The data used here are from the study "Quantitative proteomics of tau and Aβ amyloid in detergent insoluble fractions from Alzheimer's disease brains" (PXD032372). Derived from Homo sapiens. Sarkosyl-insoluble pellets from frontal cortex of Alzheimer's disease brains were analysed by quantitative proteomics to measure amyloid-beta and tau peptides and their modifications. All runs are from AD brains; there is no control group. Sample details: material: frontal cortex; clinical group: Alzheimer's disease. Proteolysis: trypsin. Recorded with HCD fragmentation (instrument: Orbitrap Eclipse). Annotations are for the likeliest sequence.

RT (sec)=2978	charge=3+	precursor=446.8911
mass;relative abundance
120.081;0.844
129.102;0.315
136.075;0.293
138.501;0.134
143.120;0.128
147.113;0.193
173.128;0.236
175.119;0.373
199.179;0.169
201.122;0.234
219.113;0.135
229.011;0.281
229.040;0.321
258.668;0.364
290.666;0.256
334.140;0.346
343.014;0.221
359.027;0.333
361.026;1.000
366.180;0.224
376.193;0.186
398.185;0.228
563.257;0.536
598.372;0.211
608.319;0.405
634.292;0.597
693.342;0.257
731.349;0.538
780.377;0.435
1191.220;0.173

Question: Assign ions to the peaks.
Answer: 175.119 y1 +R | 563.257 y4 +DSW | 634.292 y5 +A | 731.349 y6 +P | 366.180 y6^2 | 398.185 b3 +M[+15.9949]IH | 608.319 b5 +PI

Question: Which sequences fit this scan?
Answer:
#1 M[+15.9949]IHPIPADSWR (99%)

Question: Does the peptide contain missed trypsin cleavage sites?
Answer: No.

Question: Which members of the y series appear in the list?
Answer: y1, y4, y5 and y6.

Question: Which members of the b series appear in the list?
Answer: b3 and b5.